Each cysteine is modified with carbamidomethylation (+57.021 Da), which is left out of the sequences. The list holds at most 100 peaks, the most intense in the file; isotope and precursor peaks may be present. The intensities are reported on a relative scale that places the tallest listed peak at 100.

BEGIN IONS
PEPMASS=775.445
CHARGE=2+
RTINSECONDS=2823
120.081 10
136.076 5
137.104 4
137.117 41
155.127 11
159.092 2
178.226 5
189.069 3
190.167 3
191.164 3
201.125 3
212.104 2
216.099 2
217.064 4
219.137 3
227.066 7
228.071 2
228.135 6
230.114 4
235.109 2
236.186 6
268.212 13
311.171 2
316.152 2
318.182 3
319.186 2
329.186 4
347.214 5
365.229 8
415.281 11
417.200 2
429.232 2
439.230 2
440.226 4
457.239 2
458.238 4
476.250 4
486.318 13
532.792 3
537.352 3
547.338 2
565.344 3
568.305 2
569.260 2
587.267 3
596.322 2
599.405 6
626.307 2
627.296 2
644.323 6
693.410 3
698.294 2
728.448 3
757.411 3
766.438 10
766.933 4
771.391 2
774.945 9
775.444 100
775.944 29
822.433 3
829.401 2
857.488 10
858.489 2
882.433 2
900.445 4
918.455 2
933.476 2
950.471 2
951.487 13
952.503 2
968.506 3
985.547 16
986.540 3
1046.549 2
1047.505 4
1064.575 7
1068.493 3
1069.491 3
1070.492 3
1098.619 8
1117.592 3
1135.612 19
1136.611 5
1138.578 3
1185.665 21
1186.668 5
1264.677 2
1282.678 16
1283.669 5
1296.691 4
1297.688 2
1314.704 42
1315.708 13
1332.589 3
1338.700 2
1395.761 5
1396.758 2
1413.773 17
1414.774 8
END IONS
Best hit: K[Label:13C(6)15N(2)]VESLQEEIAFLK[Label:13C(6)15N(2)]
Posterior probability: 99%
PTMs: a heavy SILAC label on K1 and a heavy SILAC label on K13
Chemical formula: C58[13C]12H116N12[15N]4O22
Intensity explained: 74%
Bonds covered: 11 of 12
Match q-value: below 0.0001
Measured neutral mass: 1548.875 Da
Residues the ladder does not order: S4-L5
Peak annotations:
imm. F: 120.081
y1-H2O: 137.117
y1: 155.127
SL internal: 201.125
b2: 236.186
y2: 268.212
VES internal: 316.152
b3-H2O: 347.214
b3: 365.229
y3: 415.281
VESL internal: 429.232
b8++: 476.250
y4: 486.318
b9++: 532.792
a5: 537.352
b5-H2O: 547.338
b5: 565.344
b10++: 568.305
y5: 599.405
b6: 693.410
y6: 728.448
prec-H2O++: 766.438
prec-H2O++ isotope: 766.933
prec++: 775.444
prec++ isotope: 775.944
y7: 857.488
y7 isotope: 858.489
b8-H2O: 933.476
b8: 951.487
y8: 985.547
b9: 1064.575
b10-H2O: 1117.592
b10: 1135.612
b10 isotope: 1136.611
y10: 1185.665
y10 isotope: 1186.668
b11-H2O: 1264.677
b11: 1282.678
y11-H2O: 1296.691
y11-H2O isotope: 1297.688
y11: 1314.704
y11 isotope: 1315.708
b12: 1395.761
b12 isotope: 1396.758
y12: 1413.773
y12 isotope: 1414.774

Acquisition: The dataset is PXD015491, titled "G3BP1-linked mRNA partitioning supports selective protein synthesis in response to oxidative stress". The sample was prepared from Homo sapiens. Conditions of this sample: strain: PC-3; material: cells; extract: streptavidin pull-down of APEX-biotinylated proteins; silac mix: light empty-vector APEX control and heavy APEX-G3BP1. Cleavage enzyme: trypsin. Acquisition details: instrument Orbitrap Fusion Lumos, fragmentation HCD.